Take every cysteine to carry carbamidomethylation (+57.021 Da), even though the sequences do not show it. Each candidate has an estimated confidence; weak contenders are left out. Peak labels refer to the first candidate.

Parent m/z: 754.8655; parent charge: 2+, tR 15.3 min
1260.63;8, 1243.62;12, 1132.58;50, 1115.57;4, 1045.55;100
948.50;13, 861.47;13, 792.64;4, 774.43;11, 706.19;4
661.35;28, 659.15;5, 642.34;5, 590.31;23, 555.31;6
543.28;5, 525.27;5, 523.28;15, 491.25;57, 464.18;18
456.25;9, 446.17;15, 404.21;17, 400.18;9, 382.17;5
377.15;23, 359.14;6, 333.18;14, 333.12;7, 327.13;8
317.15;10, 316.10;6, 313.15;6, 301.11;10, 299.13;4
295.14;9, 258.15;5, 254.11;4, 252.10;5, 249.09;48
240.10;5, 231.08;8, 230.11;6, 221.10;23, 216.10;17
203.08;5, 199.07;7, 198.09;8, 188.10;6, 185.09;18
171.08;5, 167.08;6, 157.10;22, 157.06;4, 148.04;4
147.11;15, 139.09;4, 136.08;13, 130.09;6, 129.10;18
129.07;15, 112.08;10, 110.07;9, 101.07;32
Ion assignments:
m/z 147.11: y1
m/z 333.18: y3
m/z 404.21: y4
m/z 491.25: y5
m/z 590.31: y6
m/z 661.35: y7
m/z 774.43: y8
m/z 861.47: y9
m/z 948.50: y10
m/z 1045.55: y11
m/z 523.28: y11^2
m/z 1132.58: y12
m/z 1260.63: y13
m/z 249.09: b2
m/z 377.15: b3
m/z 464.18: b4
m/z 129.10: y1-H2O
m/z 130.09: y1-NH3
m/z 258.15: y2-H2O
m/z 1243.62: y13-NH3
m/z 185.09: b2-CH4SO
m/z 231.08: b2-H2O
m/z 313.15: b3-CH4SO
m/z 359.14: b3-H2O
m/z 400.18: b4-CH4SO
m/z 446.17: b4-H2O
m/z 221.10: a2
m/z 129.07: internal AG
m/z 188.10: internal QS-CO
m/z 198.09: internal QS-H2O
m/z 216.10: internal QS
m/z 230.11: internal TQ
m/z 299.13: internal TQS-H2O
m/z 317.15: internal TQS
m/z 456.25: internal PSSLA
m/z 555.31: internal PSSLAV
m/z 101.07: imm. Q
Top candidate: M[Oxidation]TQSPSSLAVSAGEK
Confidence: almost certain, 99%
Close rivals: none found
Mods: oxidation on M1; Elemental formula: C61H105N17O25S; Calculated monoisotopic mass: 1507.7188 Da; Precursor error: -1.6 ppm; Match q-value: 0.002; Precursor neutral mass: 1507.716 Da; Termini: one end was not made by the enzyme

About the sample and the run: Protease used: trypsin. Instrument and fragmentation method: Q Exactive HF, HCD.